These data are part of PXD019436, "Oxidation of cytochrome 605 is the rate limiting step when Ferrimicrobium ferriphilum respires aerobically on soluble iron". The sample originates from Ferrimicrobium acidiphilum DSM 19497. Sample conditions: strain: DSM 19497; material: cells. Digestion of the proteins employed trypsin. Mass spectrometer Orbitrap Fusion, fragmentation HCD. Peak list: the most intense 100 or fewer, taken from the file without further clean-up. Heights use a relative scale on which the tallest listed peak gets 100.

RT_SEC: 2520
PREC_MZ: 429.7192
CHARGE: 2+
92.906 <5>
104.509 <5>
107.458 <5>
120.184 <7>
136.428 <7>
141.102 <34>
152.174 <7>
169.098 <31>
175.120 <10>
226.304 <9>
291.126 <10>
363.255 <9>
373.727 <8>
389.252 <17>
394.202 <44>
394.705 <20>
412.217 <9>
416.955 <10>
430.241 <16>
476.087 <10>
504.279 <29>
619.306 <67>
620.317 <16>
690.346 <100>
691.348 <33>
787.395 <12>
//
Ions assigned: 175.12: y1+ +R; 389.25: y3+ +TI; 504.28: y4+ +D; 619.31: y5+ +N[Deamidated]; 690.35: y6+ +A; 787.40: y7+ +P; 394.20: y7++; 169.10: b2+ +AP; 141.10: a2+; 394.71: y7++ M+1; 691.35: y6+ M+1
Assignment: APAN[Deamidated]DTIR [99%]
Molecular formula: C35H59N11O14 | Calculated mass: 857.4243 Da | Mass error: -0.5 ppm | Bonds covered: 6 of 7 | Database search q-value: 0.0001 | Source protein: Phage tail sheath protein (FEAC_28460, A0A0D8FR14) | Species: Ferrimicrobium acidiphilum | Stretches of unproven order: T6-I7